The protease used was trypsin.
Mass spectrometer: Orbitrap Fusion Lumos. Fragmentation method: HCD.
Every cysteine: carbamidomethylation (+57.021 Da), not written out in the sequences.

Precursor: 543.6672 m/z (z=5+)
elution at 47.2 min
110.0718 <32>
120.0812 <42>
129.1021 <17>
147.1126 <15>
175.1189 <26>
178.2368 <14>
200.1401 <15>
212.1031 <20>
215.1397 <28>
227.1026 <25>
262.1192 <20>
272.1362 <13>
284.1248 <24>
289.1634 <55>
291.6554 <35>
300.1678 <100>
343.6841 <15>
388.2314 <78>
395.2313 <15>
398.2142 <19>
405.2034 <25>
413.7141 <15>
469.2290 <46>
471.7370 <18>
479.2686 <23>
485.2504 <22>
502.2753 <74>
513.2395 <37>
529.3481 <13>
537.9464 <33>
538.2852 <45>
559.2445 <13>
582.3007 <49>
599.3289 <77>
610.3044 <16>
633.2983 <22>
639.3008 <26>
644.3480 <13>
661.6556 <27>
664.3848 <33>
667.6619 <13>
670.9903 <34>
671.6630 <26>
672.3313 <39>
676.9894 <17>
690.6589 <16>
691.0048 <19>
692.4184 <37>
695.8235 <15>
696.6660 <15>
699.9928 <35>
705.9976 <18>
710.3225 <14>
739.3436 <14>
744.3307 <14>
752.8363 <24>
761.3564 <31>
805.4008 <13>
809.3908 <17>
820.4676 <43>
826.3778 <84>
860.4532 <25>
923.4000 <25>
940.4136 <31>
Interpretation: ELGHCIIHAENDDKPEGLSPNVNR
Confidence: 0.90
Mods: only the fixed ones
Error: +4.3 ppm
Matched intensity: 43%
Backbone bonds with an ion: 8 of 23
Precursor neutral mass: 2713.300 Da
Peptide ends: one end was not made by the enzyme
Stretches of unproven order: E1-D13, K14-G17
Fragment annotation: Imm-H 110.0718, y1+ 175.1189, internal PN 212.1031, a2+ 215.1397, internal PE 227.1026, y2-NH3+ 272.1362, internal PEG 284.1248, y2+ 289.1634, y5-NH3++ 291.6554, y5++ 300.1678, y6++ 343.6841, y3+ 388.2314, b8-H2O++ 471.7370, y4-NH3+ 485.2504, y4+ 502.2753, y5-NH3+ 582.3007, y5+ 599.3289, b17+++ 639.3008, b18+++ 676.9894, b19+++ 705.9976, b13++ 752.8363, b7-H2O+ 805.4008, b22+++ 809.3908